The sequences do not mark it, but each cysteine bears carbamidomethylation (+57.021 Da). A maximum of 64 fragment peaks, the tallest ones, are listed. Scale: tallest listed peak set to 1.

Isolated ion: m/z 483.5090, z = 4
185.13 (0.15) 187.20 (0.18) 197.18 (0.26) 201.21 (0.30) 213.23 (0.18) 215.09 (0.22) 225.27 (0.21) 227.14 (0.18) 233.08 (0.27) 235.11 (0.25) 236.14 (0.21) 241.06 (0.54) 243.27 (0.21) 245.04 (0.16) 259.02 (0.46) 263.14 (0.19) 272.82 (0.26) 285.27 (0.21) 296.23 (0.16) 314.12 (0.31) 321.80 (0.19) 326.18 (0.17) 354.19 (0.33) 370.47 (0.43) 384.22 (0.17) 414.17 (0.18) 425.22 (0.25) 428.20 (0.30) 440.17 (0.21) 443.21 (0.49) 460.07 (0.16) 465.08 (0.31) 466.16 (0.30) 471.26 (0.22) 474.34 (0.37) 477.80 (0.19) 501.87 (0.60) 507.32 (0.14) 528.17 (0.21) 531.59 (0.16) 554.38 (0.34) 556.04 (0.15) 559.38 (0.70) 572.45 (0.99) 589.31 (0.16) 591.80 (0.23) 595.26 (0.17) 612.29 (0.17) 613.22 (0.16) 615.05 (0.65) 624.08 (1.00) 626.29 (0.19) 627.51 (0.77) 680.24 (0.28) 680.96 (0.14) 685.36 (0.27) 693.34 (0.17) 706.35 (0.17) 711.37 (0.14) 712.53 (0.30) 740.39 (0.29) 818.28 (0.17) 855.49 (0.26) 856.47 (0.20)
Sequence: RQWTLEDFDIGRPLGK (confidence 99%)
PTMs: none | Monoisotopic mass: 1930.0061 Da
Peak assignments: 187.20 [y2-NH3]; 285.27 [b2]; 414.17 [y4]; 428.20 [y8 2+]; 443.21 [a3]; 471.26 [b3]; 501.87 [y9 2+]; 559.38 [y10 2+]; 572.45 [b4]; 624.08 [y11 2+]; 627.51 [y6]; 685.36 [b5]; 740.39 [y7]; 855.49 [y8]

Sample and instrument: In terms of species, the sample is from Mus musculus. Experimental condition: material: oncogene-expressing (E1A, HRas G12V) mouse embryonic fibroblasts; genotype: control shRNA (Renilla); medium: DMEM with 10% FBS. The enzyme used for digestion was trypsin. Note that the data were acquired on Orbitrap Eclipse with HCD fragmentation. Fragment masses are of low resolution, good to about 0.5 m/z.